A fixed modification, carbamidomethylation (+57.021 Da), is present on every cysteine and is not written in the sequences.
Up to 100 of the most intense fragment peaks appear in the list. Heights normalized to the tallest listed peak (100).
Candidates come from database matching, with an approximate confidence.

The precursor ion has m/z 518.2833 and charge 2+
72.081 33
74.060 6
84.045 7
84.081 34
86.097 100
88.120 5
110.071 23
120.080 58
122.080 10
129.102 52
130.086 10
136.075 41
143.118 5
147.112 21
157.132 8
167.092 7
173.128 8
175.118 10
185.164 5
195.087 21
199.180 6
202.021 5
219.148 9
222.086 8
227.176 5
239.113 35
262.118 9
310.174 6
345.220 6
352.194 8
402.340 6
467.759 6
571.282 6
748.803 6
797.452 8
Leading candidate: THLIFNYK (0.99)
Calculated monoisotopic mass: 1034.5549 Da; Mass error: -2.8 ppm; Backbone bonds with an ion: 6 of 7; Order not shown by the fragments: F5-N6
Fragment ions: 147.112 y1+ | 310.174 y2+ | 571.282 y4+ | 797.452 y6+ | 467.759 y7++ | 239.113 b2+ | 352.194 b3+ | 129.102 y1-H2O+ | 130.086 y1-NH3+ | 74.060 a1+ | 199.180 LI-CO internal | 227.176 LI internal | 262.118 FN internal | 84.081 Imm-K-NH3 | 86.097 Imm-L/I | 110.071 Imm-H | 120.080 Imm-F | 136.075 Imm-Y

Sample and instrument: Sample details: organism: marine phytoplankton community (marine metagenome); material: seawater particulate biomass on GFF filter; setting: coastal Antarctic surface ocean, shipboard incubation. The sample was digested using trypsin. Data were collected on Orbitrap Fusion.